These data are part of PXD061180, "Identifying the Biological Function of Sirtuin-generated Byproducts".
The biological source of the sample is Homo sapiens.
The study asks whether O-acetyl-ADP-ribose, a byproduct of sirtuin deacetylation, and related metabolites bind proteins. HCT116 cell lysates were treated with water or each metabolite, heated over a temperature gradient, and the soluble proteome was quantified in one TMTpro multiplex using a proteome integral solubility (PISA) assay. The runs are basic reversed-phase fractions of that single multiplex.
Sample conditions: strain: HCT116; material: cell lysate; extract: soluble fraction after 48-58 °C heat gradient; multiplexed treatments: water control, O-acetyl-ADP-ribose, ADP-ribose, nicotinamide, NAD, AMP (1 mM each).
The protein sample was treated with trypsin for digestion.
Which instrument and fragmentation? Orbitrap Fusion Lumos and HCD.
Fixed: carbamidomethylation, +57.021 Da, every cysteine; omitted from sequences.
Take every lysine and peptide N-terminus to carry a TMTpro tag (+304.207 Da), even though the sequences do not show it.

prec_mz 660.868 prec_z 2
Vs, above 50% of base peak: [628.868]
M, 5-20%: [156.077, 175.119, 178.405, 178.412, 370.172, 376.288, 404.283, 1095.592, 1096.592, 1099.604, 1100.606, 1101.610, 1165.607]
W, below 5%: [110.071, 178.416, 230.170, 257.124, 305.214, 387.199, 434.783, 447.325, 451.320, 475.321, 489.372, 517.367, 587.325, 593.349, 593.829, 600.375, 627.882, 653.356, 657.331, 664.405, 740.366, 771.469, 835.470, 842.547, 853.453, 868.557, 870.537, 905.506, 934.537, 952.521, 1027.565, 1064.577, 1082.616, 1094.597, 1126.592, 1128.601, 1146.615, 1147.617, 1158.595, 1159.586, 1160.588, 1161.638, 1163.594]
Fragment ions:
y1 +R	175.119
y3 +PD	387.199
y6 +GNV	657.331
b1 +V	404.283
b2 +L	517.367
b3 +M(ox)	664.405
b5 +GN	835.470
b6 +V	934.537
b8 +PD	1146.615
y3-NH3	370.172
y7-CH4SO	740.366
y8-CH4SO	853.453
b5-CH4SO	771.469
b6-CH4SO	870.537
b8-CH4SO	1082.616
b8-H2O	1128.601
a1	376.288
a2	489.372
prec-CH4SO++	628.868
cleaved tag	305.214
b8 iso1	1147.617
Plausible peptides:
1) VLM(ox)GNVPDR: 90%
Chemical formula: C50[13C]7H98N14[15N]2O17S
Calculated mass: 1319.7192 Da
Bond coverage: 6 of 8
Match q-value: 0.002
Protein: Protein FAM98C (FAM98C, Q17RN3)
Protein positions: 307-315
Neutral mass: 1319.721 Da